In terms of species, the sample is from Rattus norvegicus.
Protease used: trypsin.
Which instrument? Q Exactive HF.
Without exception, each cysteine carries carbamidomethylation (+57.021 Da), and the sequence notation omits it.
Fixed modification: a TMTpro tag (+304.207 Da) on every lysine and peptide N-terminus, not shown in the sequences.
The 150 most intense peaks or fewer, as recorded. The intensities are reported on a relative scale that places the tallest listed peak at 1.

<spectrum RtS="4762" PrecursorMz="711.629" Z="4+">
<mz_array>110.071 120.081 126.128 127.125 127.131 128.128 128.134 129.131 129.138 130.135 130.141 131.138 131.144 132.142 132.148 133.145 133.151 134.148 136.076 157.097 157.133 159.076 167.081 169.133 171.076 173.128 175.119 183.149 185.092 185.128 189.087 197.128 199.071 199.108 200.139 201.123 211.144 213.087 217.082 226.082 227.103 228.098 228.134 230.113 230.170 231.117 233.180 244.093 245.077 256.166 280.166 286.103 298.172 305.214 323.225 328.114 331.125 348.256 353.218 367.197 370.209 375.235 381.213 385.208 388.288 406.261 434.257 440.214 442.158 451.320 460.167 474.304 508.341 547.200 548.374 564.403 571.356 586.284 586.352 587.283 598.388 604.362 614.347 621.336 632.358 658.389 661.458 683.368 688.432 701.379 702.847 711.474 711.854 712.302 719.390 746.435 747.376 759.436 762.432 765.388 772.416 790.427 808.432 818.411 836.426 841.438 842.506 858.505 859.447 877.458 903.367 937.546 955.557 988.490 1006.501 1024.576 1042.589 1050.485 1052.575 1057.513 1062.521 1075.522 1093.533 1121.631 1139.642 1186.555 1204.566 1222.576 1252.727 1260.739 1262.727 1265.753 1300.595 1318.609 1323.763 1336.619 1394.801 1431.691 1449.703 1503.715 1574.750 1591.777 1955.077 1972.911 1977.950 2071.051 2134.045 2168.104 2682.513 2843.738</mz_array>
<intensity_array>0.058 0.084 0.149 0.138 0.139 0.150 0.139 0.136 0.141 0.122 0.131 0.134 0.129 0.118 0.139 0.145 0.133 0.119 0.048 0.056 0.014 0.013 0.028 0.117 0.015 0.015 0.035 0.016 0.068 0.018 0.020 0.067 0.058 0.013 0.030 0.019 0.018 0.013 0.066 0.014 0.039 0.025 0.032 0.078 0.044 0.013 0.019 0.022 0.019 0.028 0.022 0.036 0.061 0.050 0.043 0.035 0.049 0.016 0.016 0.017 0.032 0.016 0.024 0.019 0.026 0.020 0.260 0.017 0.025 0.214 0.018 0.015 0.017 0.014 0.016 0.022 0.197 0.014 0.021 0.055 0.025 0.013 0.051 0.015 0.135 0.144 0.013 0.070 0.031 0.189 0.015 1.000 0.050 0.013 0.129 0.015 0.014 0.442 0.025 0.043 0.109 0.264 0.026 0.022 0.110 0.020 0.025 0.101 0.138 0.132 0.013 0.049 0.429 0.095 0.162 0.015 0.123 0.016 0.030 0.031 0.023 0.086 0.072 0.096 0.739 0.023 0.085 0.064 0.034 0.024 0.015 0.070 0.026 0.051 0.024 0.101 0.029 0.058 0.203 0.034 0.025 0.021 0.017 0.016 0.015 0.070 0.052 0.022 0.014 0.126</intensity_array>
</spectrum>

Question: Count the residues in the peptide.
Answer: Number of residues: 25.

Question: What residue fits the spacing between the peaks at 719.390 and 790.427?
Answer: The gap comes to 71.037. The residue that fits is alanine (A), residue mass 71.037.

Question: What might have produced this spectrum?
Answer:
  EPTSASESENIAAIPSPVTSPVLSR (99%)

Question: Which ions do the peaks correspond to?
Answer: 1139.642 [y11], 759.436 [y7], 955.557 [y9], 790.427 [b5], 434.257 [b1], 1449.703 [b11], 571.356 [y5], 701.379 [b4-H2O], 1006.501 [b7], 128.128 [tag reporter], 126.128 [tag reporter], 133.145 [tag reporter], 658.389 [y6], 129.138 [tag reporter], 127.131 [tag reporter], 128.134 [tag reporter], 132.148 [tag reporter], 859.447 [b6-H2O], 127.125 [tag reporter], 129.131 [tag reporter], 632.358 [b3], 131.138 [tag reporter], 133.151 [tag reporter], 877.458 [b6], 130.141 [tag reporter], 131.144 [tag reporter], 719.390 [b4], 1042.589 [y10], 130.135 [tag reporter], 134.148 [tag reporter], 132.142 [tag reporter], 169.133 [internal PV-CO], 772.416 [b5-H2O], 858.505 [y8], 1336.619 [b10], 1121.631 [y11-H2O], 988.490 [b7-H2O], 1075.522 [b8-H2O], 1204.566 [b9-H2O], 1093.533 [b8], 185.092 [internal PS], 197.128 [internal PV], 217.082 [internal SE], 1222.576 [b9], 1431.691 [b11-H2O], 199.071 [internal SE-H2O], 157.097 [internal PS-CO], 1318.609 [b10-H2O], 614.347 [b3-H2O], 305.214 [tag ion], 331.125 [internal SEN], 937.546 [y9-H2O], 175.119 [y1], 1252.727 [y12], 1503.715 [b12-NH3], 228.134 [internal NI], 370.209 [internal NIAA], 200.139 [internal NI-CO], 1394.801 [y14], 167.081 [internal PS-H2O], 256.166 [internal IAA], 762.432 [a5], 1574.750 [b13-NH3], 381.213 [internal PSPV], 1323.763 [y13], 244.093 [internal EN], 2168.104 [b19-H2O], 1591.777 [b13], 406.261 [a1], 189.087 [internal TS], 201.123 [internal VT], 385.208 [internal SPVT], 185.128 [internal IA], 211.144 [internal IP], 460.167 [internal ESEN], 183.149 [internal IP-CO], 375.235 [y3], 353.218 [internal AAIP], 171.076 [internal TS-H2O], 474.304 [y4], 173.128 [internal VT-CO], 1024.576 [y10-H2O], 157.133 [internal IA-CO], 226.082 [internal EN-H2O], 199.108 [internal PT], 159.076 [internal SA], 604.362 [a3]

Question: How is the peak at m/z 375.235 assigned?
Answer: The peak at m/z 375.235 belongs to y3, i.e. the last 3 residues (LSR), charge 1+.

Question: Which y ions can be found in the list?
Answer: y1, y3, y4, y5, y6, y7, y8, y9, y10, y11, y12, y13 and y14.